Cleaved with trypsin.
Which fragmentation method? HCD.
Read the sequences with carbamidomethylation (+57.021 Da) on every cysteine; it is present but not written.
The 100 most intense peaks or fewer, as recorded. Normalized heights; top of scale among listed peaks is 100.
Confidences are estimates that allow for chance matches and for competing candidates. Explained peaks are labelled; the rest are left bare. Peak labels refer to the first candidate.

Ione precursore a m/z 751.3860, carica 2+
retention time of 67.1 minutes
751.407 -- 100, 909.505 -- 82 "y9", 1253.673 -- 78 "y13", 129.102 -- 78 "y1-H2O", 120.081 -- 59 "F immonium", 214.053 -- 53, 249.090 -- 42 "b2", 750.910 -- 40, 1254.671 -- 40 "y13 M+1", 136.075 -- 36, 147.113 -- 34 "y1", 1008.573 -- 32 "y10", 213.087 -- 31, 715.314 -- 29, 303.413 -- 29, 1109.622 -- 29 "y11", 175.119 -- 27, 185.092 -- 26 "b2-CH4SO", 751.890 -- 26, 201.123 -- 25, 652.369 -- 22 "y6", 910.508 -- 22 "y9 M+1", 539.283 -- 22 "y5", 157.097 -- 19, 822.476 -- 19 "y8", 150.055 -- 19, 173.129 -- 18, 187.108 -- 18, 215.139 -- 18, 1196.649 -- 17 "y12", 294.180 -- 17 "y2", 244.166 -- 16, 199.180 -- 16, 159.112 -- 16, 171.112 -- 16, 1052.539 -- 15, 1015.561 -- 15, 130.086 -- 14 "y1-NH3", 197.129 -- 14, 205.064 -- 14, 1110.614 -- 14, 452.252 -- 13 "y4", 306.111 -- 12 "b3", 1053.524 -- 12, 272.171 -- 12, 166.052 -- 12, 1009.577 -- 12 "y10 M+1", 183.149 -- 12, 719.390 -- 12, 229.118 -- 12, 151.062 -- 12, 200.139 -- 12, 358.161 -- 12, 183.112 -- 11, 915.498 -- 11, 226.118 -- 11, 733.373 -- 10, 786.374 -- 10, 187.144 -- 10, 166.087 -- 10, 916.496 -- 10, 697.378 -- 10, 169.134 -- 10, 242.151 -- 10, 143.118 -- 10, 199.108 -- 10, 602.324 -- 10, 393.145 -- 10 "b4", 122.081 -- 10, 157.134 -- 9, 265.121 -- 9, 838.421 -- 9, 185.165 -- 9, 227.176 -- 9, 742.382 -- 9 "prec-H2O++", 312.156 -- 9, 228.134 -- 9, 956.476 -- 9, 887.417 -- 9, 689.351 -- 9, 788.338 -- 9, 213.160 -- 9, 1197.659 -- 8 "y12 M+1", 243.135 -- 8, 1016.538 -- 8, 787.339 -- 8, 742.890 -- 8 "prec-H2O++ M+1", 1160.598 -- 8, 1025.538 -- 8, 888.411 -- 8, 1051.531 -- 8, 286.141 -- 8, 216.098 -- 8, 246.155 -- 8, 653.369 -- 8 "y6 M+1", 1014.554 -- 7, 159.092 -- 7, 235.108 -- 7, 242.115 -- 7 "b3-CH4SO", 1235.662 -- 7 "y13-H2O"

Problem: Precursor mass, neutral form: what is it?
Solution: Neutral mass = 2 × (m/z − 1.00728) = 1500.757 Da.

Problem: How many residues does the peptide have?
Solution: The peptide has 15 residues.

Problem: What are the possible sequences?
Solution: TM[Oxidation]GSTVSAVLSSAFK
Reliability: firm, 99%

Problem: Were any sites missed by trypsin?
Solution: There are none.

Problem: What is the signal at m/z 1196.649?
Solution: The signal at m/z 1196.649 corresponds to y12, namely the last 12 residues (STVSAVLSSAFK), charge 1+.